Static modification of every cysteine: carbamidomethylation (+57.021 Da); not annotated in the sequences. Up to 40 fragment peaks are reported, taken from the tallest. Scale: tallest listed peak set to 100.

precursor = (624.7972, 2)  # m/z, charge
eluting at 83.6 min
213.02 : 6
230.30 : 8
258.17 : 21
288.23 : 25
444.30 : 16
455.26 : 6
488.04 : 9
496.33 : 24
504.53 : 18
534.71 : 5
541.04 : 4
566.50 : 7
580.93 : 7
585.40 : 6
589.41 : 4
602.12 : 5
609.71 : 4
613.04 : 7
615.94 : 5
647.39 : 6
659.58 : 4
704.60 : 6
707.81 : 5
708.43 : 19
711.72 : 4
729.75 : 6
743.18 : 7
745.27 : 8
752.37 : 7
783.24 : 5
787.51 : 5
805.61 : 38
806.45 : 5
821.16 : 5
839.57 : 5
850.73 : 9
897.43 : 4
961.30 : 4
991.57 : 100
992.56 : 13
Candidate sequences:
- AWWWDTDLR: secure, 99%
Precursor error: +6.0 ppm; Explained intensity: 65%; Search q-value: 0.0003; Species: Rhizobium leguminosarum; Observed mass: 1247.580 Da; Residues whose order the peaks leave open: W4-D5, T6-D7, L8-R9
Marked peaks:
a2	230.30
b2	258.17
y2	288.23
b3	444.30
y7(2+)	496.33
y4	504.53
y8(2+)	589.41
prec-18(2+)	615.94
b5	745.27
y6-18	787.51
y6	805.61
y6 iso1	806.45
b7	961.30
y7	991.57
y7 iso1	992.56

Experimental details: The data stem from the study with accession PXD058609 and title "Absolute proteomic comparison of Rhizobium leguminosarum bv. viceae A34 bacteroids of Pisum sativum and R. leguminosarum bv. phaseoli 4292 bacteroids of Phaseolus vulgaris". Bacteroids purified from nodules, proteins acetone-precipitated, reduced, alkylated, digested with trypsin/Lys-C, spiked with Hi3 Phos B standard; nanoACQUITY UPLC 100 min gradient, LTQ-Orbitrap. Recorded for this sample: material: root nodule bacteroids. Digestion enzyme: trypsin. Fragmentation was carried out by CID, with LTQ Orbitrap as the instrument. Fragment tolerance: 0.5 m/z.